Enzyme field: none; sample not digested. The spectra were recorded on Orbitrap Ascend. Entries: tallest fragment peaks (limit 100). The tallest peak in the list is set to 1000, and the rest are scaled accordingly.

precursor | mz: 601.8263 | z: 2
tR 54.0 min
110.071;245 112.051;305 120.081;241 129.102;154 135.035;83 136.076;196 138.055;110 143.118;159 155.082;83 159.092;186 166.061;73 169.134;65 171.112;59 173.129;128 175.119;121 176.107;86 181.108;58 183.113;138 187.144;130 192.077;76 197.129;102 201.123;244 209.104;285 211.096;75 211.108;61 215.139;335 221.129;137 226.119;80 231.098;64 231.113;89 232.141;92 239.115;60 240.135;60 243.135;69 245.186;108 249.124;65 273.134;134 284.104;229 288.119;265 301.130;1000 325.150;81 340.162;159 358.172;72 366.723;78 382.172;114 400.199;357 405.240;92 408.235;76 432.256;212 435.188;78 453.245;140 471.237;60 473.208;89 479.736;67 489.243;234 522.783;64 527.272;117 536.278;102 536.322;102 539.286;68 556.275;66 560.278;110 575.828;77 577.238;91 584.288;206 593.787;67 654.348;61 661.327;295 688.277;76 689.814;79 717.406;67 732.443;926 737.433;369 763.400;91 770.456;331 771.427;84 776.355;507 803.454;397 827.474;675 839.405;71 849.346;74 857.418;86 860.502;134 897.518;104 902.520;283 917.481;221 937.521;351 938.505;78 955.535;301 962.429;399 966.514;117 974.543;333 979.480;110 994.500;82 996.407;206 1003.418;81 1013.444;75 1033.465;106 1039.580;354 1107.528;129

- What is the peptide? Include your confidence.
  1) YHVAEKETLL (0.99)

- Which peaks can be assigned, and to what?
  m/z 301.130: b2
m/z 803.454: y7
m/z 400.199: b3
m/z 1039.580: y9
m/z 902.520: y8
m/z 110.071: Imm-H
m/z 136.076: Imm-Y
m/z 273.134: a2
m/z 527.272: b9-H2O++
m/z 245.186: y2
m/z 536.278: b9++
m/z 857.418: b7
m/z 839.405: b7-H2O
m/z 479.736: b8++
m/z 471.237: b4
Probable co-eluting peptide: EIWDTAGQER [z=2] - y1 175.119, b2 243.135, y4 489.243, y5 560.278, y6 661.327, y7 776.355, y8 962.429